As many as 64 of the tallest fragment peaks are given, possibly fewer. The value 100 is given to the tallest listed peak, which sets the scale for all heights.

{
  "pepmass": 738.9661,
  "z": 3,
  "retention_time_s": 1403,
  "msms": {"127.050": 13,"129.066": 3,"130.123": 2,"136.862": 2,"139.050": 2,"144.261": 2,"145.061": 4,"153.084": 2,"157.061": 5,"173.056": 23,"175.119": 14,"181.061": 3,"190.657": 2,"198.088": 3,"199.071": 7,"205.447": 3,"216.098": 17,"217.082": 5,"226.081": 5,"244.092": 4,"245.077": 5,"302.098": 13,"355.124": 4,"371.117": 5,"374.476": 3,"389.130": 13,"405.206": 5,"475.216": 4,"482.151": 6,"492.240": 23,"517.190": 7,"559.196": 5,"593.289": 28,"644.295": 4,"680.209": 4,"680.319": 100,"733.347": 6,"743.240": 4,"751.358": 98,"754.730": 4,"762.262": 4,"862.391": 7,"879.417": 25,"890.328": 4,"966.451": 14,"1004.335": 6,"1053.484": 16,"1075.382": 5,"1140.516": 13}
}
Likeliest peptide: GDESQDEENASSSQASTSTER (prob. 99%)
PTMs: none | Chemical formula: C82H131N27O45 | Mass error: -1.2 ppm | Cleavages seen: 15 of 20 | From protein: Melanoma-associated antigen B4 (MAGEB4, O15481) | Protein's organism: Homo sapiens
Peak identities: y6 (680.32); y7 (751.36); y5 (593.29); y8 (879.42); y4 (492.24); b2 (173.06); int. SQ (216.10); y10 (1053.48); y1 (175.12); y9 (966.45); b3 (302.10); y11 (1140.52); b4 (389.13); y8-NH3 (862.39); int. ES-H2O (199.07); b5 (517.19); b9 (1004.34); y7-H2O (733.35); int. ES (217.08); y3 (405.21); int. DE (245.08); b10 (1075.38); b4-H2O (371.12); b7-H2O (743.24); y4-NH3 (475.22); int. QD (244.09); a2 (145.06); int. SQ-H2O (198.09)

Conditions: Species: Homo sapiens. enzyme=trypsin. Ion dissociation was performed by HCD.